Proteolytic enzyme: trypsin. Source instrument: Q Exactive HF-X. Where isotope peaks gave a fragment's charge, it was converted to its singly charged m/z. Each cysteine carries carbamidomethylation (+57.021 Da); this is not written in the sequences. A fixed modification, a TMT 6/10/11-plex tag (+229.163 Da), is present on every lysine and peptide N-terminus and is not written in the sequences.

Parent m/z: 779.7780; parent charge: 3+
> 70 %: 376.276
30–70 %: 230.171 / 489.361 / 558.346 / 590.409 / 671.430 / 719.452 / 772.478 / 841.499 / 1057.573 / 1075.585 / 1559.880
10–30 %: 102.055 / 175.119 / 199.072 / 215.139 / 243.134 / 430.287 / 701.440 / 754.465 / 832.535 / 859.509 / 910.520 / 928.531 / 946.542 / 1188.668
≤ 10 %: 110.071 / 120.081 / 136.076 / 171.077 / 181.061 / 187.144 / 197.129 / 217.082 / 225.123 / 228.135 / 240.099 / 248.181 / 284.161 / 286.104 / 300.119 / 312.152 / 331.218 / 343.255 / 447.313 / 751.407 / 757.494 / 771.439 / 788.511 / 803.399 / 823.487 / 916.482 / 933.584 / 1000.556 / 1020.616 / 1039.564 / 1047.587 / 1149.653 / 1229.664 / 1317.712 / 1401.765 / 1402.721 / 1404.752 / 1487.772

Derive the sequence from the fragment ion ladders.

Converting the precursor at m/z 779.7780 (3+) to neutral mass gives 2336.312 Da.

Start at 19.018 (water plus a proton) and follow the y series from the C-terminus:
y1 376.276: +357.258 = K(+229.16)
y2 489.361: +113.085 = L/I
y3 590.409: +101.048 = T
y4 719.452: +129.043 = E
y5 832.535: +113.083 = L/I
y6 933.584: +101.049 = T
y7 1020.616: +87.032 = S
y8 1149.653: +129.037 = E
Interval from the last y ion to the full peptide (MH+): 1187.67 = an unassigned stretch

b ladder as read from the N-terminus, with a proton (1.007) as the base:
b1 331.218: +330.211 = T with the terminal +229.16
b2 430.287: +99.069 = V
b3 558.346: +128.059 = Q
b4 671.430: +113.084 = L/I
b5 772.478: +101.048 = T
b6 859.509: +87.031 = S
b7 946.542: +87.033 = S
b8 1075.585: +129.043 = E
b9 1188.668: +113.083 = L/I
b10 1317.712: +129.044 = E
b11 1404.752: +87.040 = S

It matches TVQLTSSELESTLETLK, which is 2336.309 Da by calculation. These steps cannot tell L from I.

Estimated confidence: very high
Peak labels: immonium E (102.055), int(LT-CO) (187.144), int(LT-H2O) (197.129), int(SE-H2O) (199.072), int(LT) (215.139), int(SE) (217.082), int(EL-H2O) (225.123), int(VQ) (228.135), cleaved tag (230.171), int(EL) (243.134), b1 (331.218), y1 (376.276), b2 (430.287), y2 (489.361), b3 (558.346), y3 (590.409), b4 (671.430), y4-H2O (701.440), y4 (719.452), b5-H2O (754.465), b5 (772.478), y5 (832.535), b6-H2O (841.499), b6 (859.509), b7-H2O (928.531), y6 (933.584), b7 (946.542), y7 (1020.616), a8 (1047.587), b8-H2O (1057.573), b8 (1075.585), y8 (1149.653), b9 (1188.668), b10 (1317.712), b11 (1404.752), b12-H2O (1487.772)